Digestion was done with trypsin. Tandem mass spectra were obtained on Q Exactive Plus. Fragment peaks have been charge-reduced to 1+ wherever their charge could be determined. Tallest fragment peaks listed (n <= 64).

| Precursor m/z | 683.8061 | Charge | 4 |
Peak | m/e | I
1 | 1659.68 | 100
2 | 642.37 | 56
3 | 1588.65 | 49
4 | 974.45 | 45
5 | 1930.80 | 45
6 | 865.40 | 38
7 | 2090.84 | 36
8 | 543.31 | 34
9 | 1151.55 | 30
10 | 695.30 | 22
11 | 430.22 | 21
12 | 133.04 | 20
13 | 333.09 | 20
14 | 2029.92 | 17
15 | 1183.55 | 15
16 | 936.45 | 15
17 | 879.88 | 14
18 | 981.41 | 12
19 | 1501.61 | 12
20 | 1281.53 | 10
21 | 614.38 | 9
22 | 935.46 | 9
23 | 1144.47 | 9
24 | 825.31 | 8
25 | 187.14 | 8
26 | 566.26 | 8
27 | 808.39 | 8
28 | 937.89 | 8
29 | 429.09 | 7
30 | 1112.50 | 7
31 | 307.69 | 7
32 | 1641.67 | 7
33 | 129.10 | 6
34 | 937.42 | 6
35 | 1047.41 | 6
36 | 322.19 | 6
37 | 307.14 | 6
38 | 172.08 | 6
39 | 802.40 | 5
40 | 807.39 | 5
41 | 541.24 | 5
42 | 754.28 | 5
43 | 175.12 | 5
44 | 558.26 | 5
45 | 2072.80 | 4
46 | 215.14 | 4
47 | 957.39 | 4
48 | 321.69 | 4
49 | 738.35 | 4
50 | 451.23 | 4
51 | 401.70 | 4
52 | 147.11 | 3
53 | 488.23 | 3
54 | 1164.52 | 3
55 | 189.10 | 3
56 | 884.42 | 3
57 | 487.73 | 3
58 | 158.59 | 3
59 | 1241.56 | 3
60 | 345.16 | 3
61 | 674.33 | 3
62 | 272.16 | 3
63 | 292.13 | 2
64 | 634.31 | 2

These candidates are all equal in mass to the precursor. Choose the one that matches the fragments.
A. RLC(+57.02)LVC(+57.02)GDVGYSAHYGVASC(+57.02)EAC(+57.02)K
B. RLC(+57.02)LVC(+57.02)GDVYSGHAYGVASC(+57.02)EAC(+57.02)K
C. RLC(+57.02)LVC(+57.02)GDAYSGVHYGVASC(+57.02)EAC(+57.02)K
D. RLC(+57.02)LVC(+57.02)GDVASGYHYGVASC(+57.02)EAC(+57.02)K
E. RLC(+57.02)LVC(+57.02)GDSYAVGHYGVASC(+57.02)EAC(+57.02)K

RLC(+57.02)LVC(+57.02)GDVASGYHYGVASC(+57.02)EAC(+57.02)K, candidate D. Matching the b and y ions to the spectrum gives 20 for A, 19 for B, 19 for C, 22 for D and 19 for E.

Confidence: 0.99
Ion assignments: 129.10 is y1-H2O, 133.04 is Imm-C(cam), 147.11 is y1, 272.16 is b4++, 307.14 is y2, 321.69 is b5++, 333.09 is internal-C(+57.02)GD, 401.70 is b6++, 430.22 is b3, 487.73 is b8++, 488.23 is b8++ isotope, 543.31 is b4, 614.38 is a5, 642.37 is b5, 754.28 is y6, 802.40 is b6, 825.31 is y7, 879.88 is y16++, 957.39 is y18-NH3++, 974.45 is b8, 981.41 is y9, 1144.47 is y10, 1281.53 is y11, 1501.61 is y13, 1588.65 is y14, 1641.67 is y15-H2O, 1659.68 is y15, 1930.80 is y18, 2072.80 is y19-H2O, 2090.84 is y19